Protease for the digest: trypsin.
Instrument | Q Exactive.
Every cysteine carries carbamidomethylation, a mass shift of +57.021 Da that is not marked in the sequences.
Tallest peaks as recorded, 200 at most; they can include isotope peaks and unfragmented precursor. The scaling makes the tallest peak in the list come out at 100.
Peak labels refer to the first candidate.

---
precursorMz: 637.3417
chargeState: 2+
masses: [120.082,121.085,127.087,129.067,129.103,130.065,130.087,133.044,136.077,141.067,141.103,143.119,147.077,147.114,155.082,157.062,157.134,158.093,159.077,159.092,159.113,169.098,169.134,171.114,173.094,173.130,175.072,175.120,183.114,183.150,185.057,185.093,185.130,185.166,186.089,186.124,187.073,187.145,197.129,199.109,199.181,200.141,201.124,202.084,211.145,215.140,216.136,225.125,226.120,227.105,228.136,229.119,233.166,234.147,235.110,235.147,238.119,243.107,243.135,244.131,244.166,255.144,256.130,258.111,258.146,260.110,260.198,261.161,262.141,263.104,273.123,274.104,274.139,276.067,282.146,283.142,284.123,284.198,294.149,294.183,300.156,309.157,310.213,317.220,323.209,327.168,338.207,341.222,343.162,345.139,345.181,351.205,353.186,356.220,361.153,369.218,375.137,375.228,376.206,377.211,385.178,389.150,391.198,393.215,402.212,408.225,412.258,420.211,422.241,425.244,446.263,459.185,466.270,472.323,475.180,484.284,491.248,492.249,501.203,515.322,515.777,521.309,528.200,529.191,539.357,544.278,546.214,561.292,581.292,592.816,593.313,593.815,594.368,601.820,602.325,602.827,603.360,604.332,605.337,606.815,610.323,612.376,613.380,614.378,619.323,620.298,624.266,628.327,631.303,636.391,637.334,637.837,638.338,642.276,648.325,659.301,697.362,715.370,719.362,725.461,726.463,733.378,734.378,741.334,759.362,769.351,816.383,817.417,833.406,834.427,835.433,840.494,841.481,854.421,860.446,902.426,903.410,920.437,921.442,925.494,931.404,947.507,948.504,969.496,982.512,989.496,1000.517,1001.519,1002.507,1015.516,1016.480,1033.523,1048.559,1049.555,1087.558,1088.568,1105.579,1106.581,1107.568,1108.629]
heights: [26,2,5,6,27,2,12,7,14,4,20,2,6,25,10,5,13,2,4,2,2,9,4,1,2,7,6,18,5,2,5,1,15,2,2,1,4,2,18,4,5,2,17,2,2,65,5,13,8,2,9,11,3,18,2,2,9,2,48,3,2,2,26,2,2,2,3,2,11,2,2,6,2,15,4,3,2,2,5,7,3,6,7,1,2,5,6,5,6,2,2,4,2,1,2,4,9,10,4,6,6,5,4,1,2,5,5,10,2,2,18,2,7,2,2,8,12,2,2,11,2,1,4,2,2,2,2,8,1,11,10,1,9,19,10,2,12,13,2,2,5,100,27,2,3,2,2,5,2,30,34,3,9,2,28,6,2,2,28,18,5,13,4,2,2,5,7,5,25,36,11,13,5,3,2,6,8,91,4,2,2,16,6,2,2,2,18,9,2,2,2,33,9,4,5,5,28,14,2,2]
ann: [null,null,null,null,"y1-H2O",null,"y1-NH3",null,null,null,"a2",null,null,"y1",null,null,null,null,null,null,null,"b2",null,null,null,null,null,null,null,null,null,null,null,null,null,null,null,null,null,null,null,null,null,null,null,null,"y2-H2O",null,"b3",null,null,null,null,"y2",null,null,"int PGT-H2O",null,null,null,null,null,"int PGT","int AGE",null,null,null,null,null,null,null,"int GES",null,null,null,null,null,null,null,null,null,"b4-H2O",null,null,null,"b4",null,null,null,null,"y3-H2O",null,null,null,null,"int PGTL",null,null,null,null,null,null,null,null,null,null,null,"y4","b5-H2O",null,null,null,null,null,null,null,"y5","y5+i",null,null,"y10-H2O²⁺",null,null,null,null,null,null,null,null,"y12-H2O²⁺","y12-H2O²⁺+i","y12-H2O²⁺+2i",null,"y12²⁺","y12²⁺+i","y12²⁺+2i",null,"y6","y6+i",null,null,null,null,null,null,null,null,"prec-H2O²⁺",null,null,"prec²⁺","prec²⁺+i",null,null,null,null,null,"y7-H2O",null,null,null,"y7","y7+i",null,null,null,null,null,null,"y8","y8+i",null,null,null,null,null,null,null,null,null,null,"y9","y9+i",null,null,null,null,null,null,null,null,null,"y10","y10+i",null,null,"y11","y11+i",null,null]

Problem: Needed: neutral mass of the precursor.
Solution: The calculation (m/z − 1.00728) × 2 returns 1272.669 Da.

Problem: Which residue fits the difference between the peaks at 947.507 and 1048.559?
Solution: A difference of 101.052 is observed; it matches threonine (T), residue mass 101.048.

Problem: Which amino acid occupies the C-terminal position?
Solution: That is lysine (K).

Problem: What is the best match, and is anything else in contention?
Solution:
1) APGTLTELAGESK | 99%

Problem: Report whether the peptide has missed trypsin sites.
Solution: No missed sites.

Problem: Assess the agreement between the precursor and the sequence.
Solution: The mass error is +10.0 ppm, as the calculated m/z is 637.3353.